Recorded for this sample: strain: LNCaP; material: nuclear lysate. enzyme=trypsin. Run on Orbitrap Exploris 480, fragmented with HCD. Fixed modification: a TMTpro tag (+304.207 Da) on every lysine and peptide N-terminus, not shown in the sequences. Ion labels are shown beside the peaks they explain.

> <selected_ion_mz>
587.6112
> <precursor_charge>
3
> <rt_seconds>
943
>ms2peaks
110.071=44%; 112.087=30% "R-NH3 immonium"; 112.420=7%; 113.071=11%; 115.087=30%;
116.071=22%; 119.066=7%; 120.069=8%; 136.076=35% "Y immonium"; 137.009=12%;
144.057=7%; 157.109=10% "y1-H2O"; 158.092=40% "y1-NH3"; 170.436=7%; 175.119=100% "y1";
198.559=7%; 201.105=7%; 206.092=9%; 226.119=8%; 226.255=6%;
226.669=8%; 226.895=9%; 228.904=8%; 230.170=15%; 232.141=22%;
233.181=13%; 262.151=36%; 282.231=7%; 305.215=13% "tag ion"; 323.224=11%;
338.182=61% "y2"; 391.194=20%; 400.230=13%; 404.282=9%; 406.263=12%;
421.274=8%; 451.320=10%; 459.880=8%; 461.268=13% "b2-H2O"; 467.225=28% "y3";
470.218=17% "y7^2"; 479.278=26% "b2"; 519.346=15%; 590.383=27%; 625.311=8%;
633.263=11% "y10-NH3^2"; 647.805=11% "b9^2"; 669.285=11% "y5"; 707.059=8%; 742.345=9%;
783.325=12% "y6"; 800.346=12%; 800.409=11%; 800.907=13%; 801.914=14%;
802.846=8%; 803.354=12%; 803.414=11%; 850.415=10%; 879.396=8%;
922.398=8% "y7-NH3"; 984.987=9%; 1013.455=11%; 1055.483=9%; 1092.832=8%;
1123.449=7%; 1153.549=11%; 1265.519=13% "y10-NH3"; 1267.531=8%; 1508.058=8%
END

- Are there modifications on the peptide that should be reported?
  Negative.

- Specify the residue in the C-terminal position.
  Arginine, R.

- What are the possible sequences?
  SSPMDRNSDEYR [0.99]

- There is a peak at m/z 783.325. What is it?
  That's y6 at m/z 783.325, in other words the last 6 residues (NSDEYR), charge 1+.

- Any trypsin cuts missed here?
  1 in total, after R6.

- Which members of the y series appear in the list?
  y1, y2, y3, y5, y6 and y7.